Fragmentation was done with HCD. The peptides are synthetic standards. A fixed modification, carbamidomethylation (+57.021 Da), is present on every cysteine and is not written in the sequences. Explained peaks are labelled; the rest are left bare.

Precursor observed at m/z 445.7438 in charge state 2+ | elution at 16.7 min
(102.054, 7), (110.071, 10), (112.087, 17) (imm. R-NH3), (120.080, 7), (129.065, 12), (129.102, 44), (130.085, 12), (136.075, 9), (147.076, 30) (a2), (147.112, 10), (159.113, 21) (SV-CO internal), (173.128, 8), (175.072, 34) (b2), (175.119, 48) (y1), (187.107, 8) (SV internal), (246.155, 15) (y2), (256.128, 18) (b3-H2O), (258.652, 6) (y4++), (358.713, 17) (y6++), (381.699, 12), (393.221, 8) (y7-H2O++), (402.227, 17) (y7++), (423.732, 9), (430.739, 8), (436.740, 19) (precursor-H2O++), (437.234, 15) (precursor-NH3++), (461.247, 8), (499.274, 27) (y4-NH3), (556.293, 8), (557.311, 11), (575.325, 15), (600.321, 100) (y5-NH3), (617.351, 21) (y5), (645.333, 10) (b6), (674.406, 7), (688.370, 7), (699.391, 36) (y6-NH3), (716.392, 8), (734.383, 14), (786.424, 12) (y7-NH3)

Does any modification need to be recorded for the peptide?
No reportable modification.

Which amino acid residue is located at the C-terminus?
It is arginine (R).

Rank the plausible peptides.
SSVTNRAR [very strong]